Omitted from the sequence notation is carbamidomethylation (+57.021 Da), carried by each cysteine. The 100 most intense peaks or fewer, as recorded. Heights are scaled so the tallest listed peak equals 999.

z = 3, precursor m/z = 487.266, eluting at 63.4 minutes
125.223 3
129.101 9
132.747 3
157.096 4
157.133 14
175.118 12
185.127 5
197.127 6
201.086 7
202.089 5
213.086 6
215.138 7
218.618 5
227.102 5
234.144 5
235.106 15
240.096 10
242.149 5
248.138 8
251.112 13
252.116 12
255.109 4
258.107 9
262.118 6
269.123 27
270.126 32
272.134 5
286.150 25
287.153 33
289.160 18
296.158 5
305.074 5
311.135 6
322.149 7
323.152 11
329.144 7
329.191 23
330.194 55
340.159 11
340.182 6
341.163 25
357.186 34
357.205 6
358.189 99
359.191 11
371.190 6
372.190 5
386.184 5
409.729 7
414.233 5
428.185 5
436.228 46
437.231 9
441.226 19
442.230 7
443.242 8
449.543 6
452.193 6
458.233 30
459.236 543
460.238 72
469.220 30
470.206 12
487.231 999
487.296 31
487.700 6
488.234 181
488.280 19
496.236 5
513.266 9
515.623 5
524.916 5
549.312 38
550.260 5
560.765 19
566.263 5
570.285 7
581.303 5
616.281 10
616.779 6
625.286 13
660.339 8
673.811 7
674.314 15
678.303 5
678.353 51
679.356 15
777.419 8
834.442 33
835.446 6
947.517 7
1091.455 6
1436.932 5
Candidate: ALEQAIGVELFNR, near certain, 99%
Modifications: none | Explained intensity: 10% | Bonds covered: 9 of 12 | Measured neutral mass: 1458.776 Da | Order not shown by the fragments: A1-L2, E3-A5
Identified fragments: y5 at 678.35; y3 at 436.23; y4 at 549.31; y7 at 834.44; y2 at 289.16; y5 isotope at 679.36; a2 at 157.13; y1 at 175.12; y3 isotope at 437.23; b5 at 513.27; y5-H2O at 660.34; y6 at 777.42; y8 at 947.52; y7 isotope at 835.45; y2-NH3 at 272.13; b2 at 185.13; y3++ at 218.62; b5-NH3 at 496.24; b3-H2O at 296.16

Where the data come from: The sample was digested using trypsin. Instrument used: Orbitrap Fusion Lumos. Fragmentation used: HCD.